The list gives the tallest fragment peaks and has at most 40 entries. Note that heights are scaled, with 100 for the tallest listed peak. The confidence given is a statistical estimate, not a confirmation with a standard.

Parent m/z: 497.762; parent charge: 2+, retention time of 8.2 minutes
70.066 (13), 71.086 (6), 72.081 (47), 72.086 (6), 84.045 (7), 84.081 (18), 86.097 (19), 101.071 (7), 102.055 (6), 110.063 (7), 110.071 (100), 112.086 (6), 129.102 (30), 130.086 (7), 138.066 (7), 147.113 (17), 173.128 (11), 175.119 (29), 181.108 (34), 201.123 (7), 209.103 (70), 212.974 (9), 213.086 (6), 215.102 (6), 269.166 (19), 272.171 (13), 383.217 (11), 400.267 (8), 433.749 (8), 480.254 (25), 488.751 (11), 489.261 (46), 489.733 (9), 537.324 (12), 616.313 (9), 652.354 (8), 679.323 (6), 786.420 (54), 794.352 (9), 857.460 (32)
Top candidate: HAGLQNAQR
Estimated probability: 95%
Modified residues: none
Elemental formula: C40H67N17O13
Explained intensity: 56%
Source protein: Gem-associated protein 5 (GEMIN5, E1BJG3)
Residues: 1366-1374
Organism: Bos taurus
Observed mass: 993.509 Da
Order not shown by the fragments: G3-L4, Q5-Q8
Explained peaks:
84.05	Imm-Q-17
86.10	Imm-L/I
101.07	Imm-Q
110.07	Imm-H
112.09	Imm-R-17
175.12	y(1)
181.11	a(2)
209.10	b(2)
488.75	prec-18^2
489.26	b(5)-18
616.31	y(5)
786.42	y(7)
857.46	y(8)

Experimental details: The sample derives from Bos taurus. Conditions of this sample: strain: German Holstein; material: kidney cortex and medulla; medium: total mixed ration, 15% crude protein. Digestion was done with trypsin. Source instrument: Q Exactive HF.